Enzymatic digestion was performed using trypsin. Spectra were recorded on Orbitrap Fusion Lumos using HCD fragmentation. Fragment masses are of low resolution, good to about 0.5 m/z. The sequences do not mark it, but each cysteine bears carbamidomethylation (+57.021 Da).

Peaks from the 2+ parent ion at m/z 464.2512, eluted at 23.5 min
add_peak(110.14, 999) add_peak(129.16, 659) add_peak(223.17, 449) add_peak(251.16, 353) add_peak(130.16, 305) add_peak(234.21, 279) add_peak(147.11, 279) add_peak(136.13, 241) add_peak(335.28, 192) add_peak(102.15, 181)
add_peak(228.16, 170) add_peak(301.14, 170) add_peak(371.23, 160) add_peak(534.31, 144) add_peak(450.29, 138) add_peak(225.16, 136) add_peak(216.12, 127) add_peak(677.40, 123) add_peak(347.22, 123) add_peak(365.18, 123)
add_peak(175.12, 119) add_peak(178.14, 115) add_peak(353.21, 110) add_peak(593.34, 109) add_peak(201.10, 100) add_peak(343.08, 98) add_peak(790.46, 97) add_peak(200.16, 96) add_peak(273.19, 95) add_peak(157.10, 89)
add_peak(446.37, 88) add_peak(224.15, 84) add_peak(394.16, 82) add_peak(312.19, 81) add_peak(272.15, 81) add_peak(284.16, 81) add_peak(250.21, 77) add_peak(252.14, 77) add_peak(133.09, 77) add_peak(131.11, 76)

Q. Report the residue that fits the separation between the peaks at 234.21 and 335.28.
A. The gap comes to 101.07. The residue that fits is threonine (T), residue mass 101.05.

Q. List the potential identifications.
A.
1. HLNIDTSK - confident

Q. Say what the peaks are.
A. 129.16 (y(1)-H2O), 147.11 (y(1)), 223.17 (a(2)), 234.21 (y(2)), 251.16 (b(2)), 335.28 (y(3)), 347.22 (b(3)-H2O), 365.18 (b(3)), 450.29 (y(4)), 593.34 (b(5)), 677.40 (y(6)), 790.46 (y(7))

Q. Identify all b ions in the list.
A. b2, b3 and b5.

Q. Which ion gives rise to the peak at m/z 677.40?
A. The signal at m/z 677.40 is annotated y(6): the last 6 residues (NIDTSK), charge 1+.